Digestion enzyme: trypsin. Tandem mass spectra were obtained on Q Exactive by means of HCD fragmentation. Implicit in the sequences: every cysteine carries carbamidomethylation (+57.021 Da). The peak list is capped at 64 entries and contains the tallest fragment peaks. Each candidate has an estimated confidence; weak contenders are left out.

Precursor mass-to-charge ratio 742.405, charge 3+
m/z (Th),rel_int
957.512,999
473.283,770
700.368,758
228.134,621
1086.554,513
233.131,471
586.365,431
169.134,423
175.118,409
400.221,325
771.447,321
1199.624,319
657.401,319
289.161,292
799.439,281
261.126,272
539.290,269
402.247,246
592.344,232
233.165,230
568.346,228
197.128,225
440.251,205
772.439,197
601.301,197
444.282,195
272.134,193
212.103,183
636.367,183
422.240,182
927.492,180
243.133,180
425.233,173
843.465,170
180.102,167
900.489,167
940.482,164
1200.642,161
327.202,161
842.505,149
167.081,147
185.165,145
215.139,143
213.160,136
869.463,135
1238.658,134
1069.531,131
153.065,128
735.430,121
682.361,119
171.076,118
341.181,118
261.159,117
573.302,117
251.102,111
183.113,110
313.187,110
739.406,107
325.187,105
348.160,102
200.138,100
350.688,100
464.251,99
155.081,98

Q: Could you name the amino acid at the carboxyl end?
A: Arginine, i.e. R.

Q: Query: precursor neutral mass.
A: Mass (neutral) 2224.193 Da, computed as (m/z − 1.00728) × 3.

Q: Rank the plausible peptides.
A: {"M(ox)ISGPVVVQVLEGENAIALNR": "99%"}

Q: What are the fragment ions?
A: 175.118 is y1 | 289.161 is y2 | 402.247 is y3 | 473.283 is y4 | 586.365 is y5 | 657.401 is y6 | 771.447 is y7 | 900.489 is y8 | 957.512 is y9 | 1086.554 is y10 | 1199.624 is y11 | 261.126 is b2 | 348.160 is b3 | 601.301 is b6 | 700.368 is b7 | 799.439 is b8 | 927.492 is b9 | 272.134 is y2-NH3 | 940.482 is y9-NH3 | 1069.531 is y10-NH3 | 197.128 is b2-CH4SO | 341.181 is b4-CH4SO | 636.367 is b7-CH4SO | 682.361 is b7-H2O | 233.131 is a2 | 573.302 is a6 | 155.081 is GP internal | 185.165 is VL-CO internal | 200.138 is VQ-CO internal | 213.160 is VL internal | 215.139 is LE-CO internal | 228.134 is VQ internal | 243.133 is LE internal | 327.202 is VVQ internal

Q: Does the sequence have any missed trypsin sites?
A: There are none.

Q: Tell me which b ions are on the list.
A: b2, b3, b6, b7, b8 and b9.

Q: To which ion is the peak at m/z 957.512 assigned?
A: m/z: 957.512 | Ion: y9 | Description: the last 9 residues (GENAIALNR), charge 1+

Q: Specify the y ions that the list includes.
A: y1, y2, y3, y4, y5, y6, y7, y8, y9, y10 and y11.